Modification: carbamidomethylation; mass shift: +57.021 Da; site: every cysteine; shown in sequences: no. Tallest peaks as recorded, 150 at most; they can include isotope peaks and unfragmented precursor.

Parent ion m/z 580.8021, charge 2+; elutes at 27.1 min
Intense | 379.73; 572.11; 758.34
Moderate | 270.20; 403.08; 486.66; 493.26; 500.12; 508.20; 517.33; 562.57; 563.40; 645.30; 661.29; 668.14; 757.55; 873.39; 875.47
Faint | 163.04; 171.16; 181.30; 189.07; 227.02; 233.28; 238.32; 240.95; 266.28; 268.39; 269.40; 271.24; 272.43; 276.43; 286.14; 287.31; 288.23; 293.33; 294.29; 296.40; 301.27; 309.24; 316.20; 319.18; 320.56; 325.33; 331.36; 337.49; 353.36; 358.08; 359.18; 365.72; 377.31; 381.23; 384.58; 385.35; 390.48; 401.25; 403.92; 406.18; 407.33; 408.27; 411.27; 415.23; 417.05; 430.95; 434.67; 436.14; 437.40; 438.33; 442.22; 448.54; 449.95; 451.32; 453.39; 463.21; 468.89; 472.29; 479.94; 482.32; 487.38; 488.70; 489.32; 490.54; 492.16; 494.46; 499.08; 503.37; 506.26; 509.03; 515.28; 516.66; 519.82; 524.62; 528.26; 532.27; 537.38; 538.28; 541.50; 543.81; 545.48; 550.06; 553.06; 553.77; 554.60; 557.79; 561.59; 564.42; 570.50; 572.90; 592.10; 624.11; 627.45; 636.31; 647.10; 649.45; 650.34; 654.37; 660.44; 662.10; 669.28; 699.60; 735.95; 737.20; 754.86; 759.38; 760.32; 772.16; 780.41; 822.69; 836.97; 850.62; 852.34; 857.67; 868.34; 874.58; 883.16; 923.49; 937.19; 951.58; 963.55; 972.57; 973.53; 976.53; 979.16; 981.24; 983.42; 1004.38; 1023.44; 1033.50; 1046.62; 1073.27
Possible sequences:
* STVDPPAPSAGR(+6.02) (0.99)
Modified residues: a heavy SILAC label on R12
Elemental formula: C42[13C]6H79N15O18
Monoisotopic mass: 1159.5929 Da
Bonds covered: 7 of 11
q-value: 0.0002
Observed mass: 1159.590 Da
Order not shown by the fragments: S1-T2, P6-A7, P8-S9, G11-R12
Fragment ions: y8(2+) = 379.73, y8 = 758.34, parent-H2O(2+) = 572.11, y9 = 873.39, b4 = 403.08, y5 = 493.26, b7 = 668.14, y7 = 661.29, y10(2+) = 486.66, b3-H2O = 270.20, b5 = 500.12, y8 M+1 = 759.38, b2 = 189.07, y9 M+1 = 874.58, y10 = 972.57, y3 = 309.24, b10 = 923.49, b7 M+1 = 669.28, y10 M+1 = 973.53, b4 M+1 = 403.92, y7 M+1 = 662.10

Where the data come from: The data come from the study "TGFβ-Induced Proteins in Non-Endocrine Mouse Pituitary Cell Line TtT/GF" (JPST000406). The biological source of the sample is Mus musculus. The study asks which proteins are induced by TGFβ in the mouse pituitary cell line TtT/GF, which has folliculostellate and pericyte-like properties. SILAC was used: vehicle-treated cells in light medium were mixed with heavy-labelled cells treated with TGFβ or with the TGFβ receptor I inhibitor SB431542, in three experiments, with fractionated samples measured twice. Sample details: strain: TtT/GF; material: cultured cells; silac mix: vehicle (light) and TGFβ (heavy); fraction: fraction 8. Digestion: trypsin. Data acquired on LTQ Orbitrap. Fragment masses are of low resolution, good to about 0.5 m/z.